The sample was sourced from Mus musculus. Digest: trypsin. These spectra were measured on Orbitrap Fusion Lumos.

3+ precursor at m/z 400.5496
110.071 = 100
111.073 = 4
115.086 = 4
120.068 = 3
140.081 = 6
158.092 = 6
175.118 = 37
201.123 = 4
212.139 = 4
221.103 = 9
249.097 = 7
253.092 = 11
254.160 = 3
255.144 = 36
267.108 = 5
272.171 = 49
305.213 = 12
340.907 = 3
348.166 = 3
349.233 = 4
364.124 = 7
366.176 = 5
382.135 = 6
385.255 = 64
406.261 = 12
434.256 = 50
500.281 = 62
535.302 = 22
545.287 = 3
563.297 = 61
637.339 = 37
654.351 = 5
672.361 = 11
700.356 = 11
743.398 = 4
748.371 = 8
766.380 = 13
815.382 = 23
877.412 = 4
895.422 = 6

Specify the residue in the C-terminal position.
Arginine (R).

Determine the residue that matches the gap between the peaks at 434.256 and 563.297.
gap=129.041; residue=glutamate (E); residue mass=129.043

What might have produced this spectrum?
[TMTpro]-EEHDIPR
Reliability: secure
Other contenders: none in contention

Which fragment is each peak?
110.071 (H immonium); 111.073 (H immonium isotope); 158.092 (y1-NH3+); 175.118 (y1+); 249.097 (int(EH-H2O)); 253.092 (int(HD)); 254.160 (y2-H2O+); 255.144 (y2-NH3+); 267.108 (int(EH)); 272.171 (y2+); 305.213 (cleaved tag); 364.124 (int(EHD-H2O)); 366.176 (int(HDI)); 382.135 (int(EHD)); 385.255 (y3+); 406.261 (a1+); 434.256 (b1+); 500.281 (y4+); 535.302 (a2+); 545.287 (b2-H2O+); 563.297 (b2+); 637.339 (y5+); 672.361 (a3+); 700.356 (b3+); 748.371 (y6-H2O+); 766.380 (y6+); 815.382 (b4+)

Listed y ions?
y1, y2, y3, y4, y5 and y6.

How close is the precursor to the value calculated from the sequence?
The calculated m/z equals 400.5495; accordingly, the error equals +0.2 ppm.